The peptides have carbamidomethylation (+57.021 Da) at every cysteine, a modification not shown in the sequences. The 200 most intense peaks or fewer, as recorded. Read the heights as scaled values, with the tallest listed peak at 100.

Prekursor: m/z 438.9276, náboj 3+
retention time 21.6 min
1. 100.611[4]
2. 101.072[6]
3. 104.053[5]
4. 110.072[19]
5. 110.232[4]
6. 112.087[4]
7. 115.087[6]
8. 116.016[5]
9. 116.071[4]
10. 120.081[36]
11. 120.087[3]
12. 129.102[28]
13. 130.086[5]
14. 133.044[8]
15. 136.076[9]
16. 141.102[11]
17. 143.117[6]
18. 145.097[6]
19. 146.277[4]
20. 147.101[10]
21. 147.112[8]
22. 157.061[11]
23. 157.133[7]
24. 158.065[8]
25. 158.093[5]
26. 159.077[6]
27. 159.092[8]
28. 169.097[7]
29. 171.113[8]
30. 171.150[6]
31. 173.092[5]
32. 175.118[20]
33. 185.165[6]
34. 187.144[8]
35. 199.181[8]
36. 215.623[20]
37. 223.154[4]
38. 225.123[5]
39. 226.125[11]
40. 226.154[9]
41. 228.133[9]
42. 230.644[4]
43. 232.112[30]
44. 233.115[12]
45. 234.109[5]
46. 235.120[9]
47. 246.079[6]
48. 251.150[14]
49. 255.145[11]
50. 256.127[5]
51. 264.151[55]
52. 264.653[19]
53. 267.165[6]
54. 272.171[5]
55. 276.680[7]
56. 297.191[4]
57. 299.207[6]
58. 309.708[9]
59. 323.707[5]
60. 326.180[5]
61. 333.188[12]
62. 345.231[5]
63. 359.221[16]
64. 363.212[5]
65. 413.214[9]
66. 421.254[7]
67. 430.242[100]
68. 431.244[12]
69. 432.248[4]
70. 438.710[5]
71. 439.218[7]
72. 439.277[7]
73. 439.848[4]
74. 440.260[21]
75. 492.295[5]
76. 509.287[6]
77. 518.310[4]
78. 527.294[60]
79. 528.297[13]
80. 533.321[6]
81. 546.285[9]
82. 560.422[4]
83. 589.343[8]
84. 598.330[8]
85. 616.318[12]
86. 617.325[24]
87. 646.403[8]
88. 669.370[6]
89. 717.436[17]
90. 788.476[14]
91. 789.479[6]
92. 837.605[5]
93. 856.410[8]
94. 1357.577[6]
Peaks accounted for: imm. H at 110.072, imm. R-NH3 at 112.087, int(AP-CO) at 141.102, int(LG-CO) at 143.117, y1-NH3 at 158.093, int(GT) at 159.077, int(AP) at 169.097, int(LG) at 171.113, y1 at 175.118, y4²⁺ at 215.623, int(HL-CO) at 223.154, b2 at 226.154, int(PH) at 235.120, int(HL) at 251.150, y5-H2O²⁺ at 255.145, int(PGT) at 256.127, y5²⁺ at 264.151, y5²⁺ iso1 at 264.653, b5²⁺ at 267.165, b6²⁺ at 323.707, y7-H2O²⁺ at 326.180, y3 at 333.188, b7²⁺ at 359.221, b3 at 363.212, y4-NH3 at 413.214, int(HLGL) at 421.254, y4 at 430.242, y4 iso1 at 431.244, y4 iso2 at 432.248, y5-H2O at 509.287, int(PHLGL) at 518.310, y5 at 527.294, y5 iso1 at 528.297, b5 at 533.321, int(PHLGLA) at 589.343, y6 at 598.330, b6 at 646.403, y7 at 669.370, b7 at 717.436, b8 at 788.476, b8 iso1 at 789.479
Best hit: KPHLGLAAPPGTR
P(correct): 99%
Calculated mass: 1313.7568 Da; Species: Chlamydomonas reinhardtii; Residues the ladder does not order: K1-P2, L4-G5, G11-T12

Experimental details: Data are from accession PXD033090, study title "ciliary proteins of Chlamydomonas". Taxonomy: Chlamydomonas reinhardtii. The peptides come from proteins digested with trypsin. Acquired on Q Exactive HF with HCD.